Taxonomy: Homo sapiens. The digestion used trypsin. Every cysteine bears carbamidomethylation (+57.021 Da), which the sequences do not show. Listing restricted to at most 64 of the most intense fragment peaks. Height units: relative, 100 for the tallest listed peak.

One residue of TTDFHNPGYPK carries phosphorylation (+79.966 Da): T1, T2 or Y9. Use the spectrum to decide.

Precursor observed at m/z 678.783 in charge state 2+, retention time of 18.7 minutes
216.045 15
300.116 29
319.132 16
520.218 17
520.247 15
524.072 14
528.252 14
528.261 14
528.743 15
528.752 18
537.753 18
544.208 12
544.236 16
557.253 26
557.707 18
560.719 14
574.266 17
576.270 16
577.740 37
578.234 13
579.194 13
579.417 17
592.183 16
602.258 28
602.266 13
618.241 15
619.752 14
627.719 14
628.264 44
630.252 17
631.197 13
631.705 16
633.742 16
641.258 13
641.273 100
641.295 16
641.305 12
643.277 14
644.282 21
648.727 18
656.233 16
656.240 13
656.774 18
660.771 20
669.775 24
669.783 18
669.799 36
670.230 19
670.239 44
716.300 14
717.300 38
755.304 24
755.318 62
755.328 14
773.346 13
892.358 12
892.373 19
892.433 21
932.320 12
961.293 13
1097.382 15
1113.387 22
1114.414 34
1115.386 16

Y9 bears the modification, and the peptide is TTDFHNPGY[Phospho]PK. The evidence from y9 2+ at 577.740, y5 at 641.273 and y6 at 755.318 fits Y9 and not T2. When tested against y10 2+ at 628.264, y5 at 641.273 and y6 at 755.318, the placement at Y9 holds and the placement at T1 does not.

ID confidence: secure, 99%
Marked peaks:
300.116 → b3-H2O
520.218 → y8 2+
544.208 → y4
574.266 → a5
577.740 → y9 2+
602.258 → b5
619.752 → y10-NH3 2+
628.264 → y10 2+
641.273 → y5
669.783 → precursor-H2O 2+
716.300 → b6
755.318 → y6
892.373 → y7
1113.387 → b9